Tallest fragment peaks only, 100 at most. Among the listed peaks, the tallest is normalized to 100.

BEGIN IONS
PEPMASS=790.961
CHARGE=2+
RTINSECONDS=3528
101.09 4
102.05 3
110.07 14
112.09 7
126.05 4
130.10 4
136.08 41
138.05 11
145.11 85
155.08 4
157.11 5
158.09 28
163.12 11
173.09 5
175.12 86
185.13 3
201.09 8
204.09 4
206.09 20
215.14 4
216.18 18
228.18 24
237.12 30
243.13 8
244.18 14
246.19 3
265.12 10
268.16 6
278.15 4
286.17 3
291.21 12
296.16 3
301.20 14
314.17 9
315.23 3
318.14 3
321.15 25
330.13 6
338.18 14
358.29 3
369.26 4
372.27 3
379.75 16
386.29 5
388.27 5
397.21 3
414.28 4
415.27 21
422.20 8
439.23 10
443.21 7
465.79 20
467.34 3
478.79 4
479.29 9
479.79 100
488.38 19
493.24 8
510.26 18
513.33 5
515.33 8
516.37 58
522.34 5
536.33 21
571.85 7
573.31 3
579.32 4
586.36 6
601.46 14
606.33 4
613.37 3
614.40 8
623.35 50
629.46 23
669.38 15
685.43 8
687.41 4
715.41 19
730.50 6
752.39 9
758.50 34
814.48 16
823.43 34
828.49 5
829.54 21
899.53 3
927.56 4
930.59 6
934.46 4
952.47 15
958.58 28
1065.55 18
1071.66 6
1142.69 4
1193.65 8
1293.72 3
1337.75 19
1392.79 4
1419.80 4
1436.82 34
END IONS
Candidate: (itraq4)-VK(itraq4)LEAEIATYR (0.99)
PTMs: an iTRAQ 4-plex tag on the N-terminus and an iTRAQ 4-plex tag on K2
Formula: C66[13C]6H121N17[15N]2O20
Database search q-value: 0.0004
From protein: Keratin, type I cytoskeletal 18 (KRT18, P05783)
Position in protein: 371-381
Protein's organism: Homo sapiens
Observed mass: 1579.907 Da
Order not shown by the fragments: none
Annotation:
mz,ion
175.12,y1+
338.18,y2+
439.23,y3+
510.26,y4+
623.35,y5+
752.39,y6+
823.43,y7+
952.47,y8+
1065.55,y9+
1337.75,y10+
669.38,y10++
244.18,b1+
516.37,b2+
629.46,b3+
758.50,b4+
829.54,b5+
415.27,b5++
958.58,b6+
479.79,b6++
1071.66,b7+
536.33,b7++
1142.69,b8+
571.85,b8++
157.11,y1-H2O+
158.09,y1-NH3+
321.15,y2-NH3+
422.20,y3-NH3+
493.24,y4-NH3+
606.33,y5-NH3+
934.46,y8-H2O+
613.37,b9-H2O++
216.18,a1+
488.38,a2+
601.46,a3+
730.50,a4+
930.59,a6+
155.08,int. AT-H2O
173.09,int. AT
185.13,int. IA
201.09,int. EA
215.14,int. LE-CO
237.12,int. TY-CO
243.13,int. LE
265.12,int. TY
268.16,int. IAT-H2O
286.17,int. IAT
296.16,int. LEA-H2O
314.17,int. LEA
330.13,int. EAE
358.29,int. K(itraq4)L-CO
386.29,int. K(itraq4)L
443.21,int. LEAE
515.33,int. K(itraq4)LE
586.36,int. K(itraq4)LEA
102.05,immonium E
112.09,immonium R-NH3
136.08,immonium Y
145.11,whole tag

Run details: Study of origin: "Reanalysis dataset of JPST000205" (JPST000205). Sample origin: Homo sapiens. Recorded for this sample: strain: HCT116; material: cells; health: colorectal cancer; itraq mix: metastatic clone (116, 117) vs non-metastatic parent clone (114, 115). Proteins were subjected to digestion with trypsin. Measurements were performed with LTQ Orbitrap Velos as the instrument.